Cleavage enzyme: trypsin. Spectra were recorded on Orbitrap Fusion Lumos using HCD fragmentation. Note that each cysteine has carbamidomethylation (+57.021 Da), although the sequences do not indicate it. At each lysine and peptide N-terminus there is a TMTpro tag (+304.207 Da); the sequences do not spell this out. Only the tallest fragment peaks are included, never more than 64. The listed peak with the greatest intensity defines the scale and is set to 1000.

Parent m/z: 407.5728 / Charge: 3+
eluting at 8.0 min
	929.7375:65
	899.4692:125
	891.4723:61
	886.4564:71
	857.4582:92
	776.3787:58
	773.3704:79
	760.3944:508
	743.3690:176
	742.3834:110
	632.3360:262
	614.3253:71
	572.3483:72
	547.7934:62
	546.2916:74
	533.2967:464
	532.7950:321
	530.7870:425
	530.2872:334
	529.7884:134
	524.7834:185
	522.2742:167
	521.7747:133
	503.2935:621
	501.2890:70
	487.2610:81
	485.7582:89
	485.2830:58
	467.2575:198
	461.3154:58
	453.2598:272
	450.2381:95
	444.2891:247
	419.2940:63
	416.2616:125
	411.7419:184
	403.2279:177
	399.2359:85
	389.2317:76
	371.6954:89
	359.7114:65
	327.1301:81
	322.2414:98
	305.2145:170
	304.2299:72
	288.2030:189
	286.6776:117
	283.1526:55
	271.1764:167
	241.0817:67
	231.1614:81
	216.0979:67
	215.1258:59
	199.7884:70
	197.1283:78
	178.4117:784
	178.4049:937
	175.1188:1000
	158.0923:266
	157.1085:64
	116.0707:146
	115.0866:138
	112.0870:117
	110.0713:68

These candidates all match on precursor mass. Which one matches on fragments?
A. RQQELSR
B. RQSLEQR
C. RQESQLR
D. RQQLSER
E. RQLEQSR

C, RQESQLR. b and y ions matched in the spectrum: 5 for A, 5 for B, 11 for C, 5 for D and 6 for E.

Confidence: 0.99
Peak labels: [(112.0870, "imm. R-17"), (157.1085, "y1-18"), (158.0923, "y1-17"), (175.1188, "y1"), (231.1614, "b1(2+)"), (271.1764, "y2-17"), (286.6776, "b2-17(2+)"), (288.2030, "y2"), (305.2145, "whole tag"), (359.7114, "b3(2+)"), (371.6954, "y6-18(2+)"), (399.2359, "y3-17"), (403.2279, "b4(2+)"), (416.2616, "y3"), (461.3154, "b1"), (467.2575, "b5(2+)"), (485.2830, "y4-18"), (503.2935, "y4"), (572.3483, "b2-17"), (614.3253, "y5-18"), (632.3360, "y5"), (742.3834, "y6-18"), (743.3690, "y6-17"), (760.3944, "y6")]